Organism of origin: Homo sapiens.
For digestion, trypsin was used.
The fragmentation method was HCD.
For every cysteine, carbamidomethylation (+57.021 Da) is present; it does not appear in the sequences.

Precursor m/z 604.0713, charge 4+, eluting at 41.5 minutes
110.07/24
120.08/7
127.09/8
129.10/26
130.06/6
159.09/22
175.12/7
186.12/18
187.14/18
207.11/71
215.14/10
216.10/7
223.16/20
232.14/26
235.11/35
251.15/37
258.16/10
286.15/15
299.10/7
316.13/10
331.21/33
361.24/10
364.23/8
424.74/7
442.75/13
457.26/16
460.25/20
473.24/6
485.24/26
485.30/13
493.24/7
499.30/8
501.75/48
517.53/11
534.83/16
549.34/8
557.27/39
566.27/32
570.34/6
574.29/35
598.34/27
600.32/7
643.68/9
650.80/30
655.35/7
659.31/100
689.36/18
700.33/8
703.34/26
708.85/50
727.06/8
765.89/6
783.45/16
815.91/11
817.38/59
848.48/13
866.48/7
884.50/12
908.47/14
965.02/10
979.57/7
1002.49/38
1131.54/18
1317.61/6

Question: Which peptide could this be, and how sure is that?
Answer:
1) SFLHIGKTIVWEGKNENEVGR [0.99]

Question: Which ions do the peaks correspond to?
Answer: 175.12 (y1); 232.14 (y2); 331.21 (y3); 460.25 (y4); 574.29 (y5); 703.34 (y6); 817.38 (y7); 473.24 (y8²⁺); 1002.49 (y9); 501.75 (y9²⁺); 1131.54 (y10); 566.27 (y10²⁺); 1317.61 (y11); 659.31 (y11²⁺); 708.85 (y12²⁺); 815.91 (y14²⁺); 908.47 (y16²⁺); 965.02 (y17²⁺); 643.68 (y17³⁺); 689.36 (y18³⁺); 727.06 (y19³⁺); 235.11 (b2); 598.34 (b5); 655.35 (b6); 783.45 (b7); 884.50 (b8); 442.75 (b8²⁺); 499.30 (b9²⁺); 557.27 (y5-NH3); 493.24 (y9-NH3²⁺); 650.80 (y11-NH3²⁺); 700.33 (y12-NH3²⁺); 866.48 (b8-H2O); 979.57 (b9-H2O); 207.11 (a2); 570.34 (a5); 186.12 (internal-GK); 187.14 (internal-TI-CO); 215.14 (internal-TI); 223.16 (internal-LH-CO); 251.15 (internal-LH); 258.16 (internal-VW-CO); 286.15 (internal-VW); 316.13 (internal-WE); 364.23 (internal-LHI); 110.07 (imm(H)); 120.08 (imm(F)); 159.09 (imm(W))

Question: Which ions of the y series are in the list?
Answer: y1, y2, y3, y4, y5, y6, y7, y8, y9, y10, y11, y12, y14, y16, y17, y18 and y19.

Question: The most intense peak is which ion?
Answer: Peak at m/z 659.31, assigned y11²⁺: the last 11 residues (WEGKNENEVGR), charge 2+.

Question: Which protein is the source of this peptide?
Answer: GDP-mannose 4,6 dehydratase (GMDS, O60547), residues 288 to 308.

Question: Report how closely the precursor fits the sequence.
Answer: The expected m/z is 604.0710, making the error +0.5 ppm.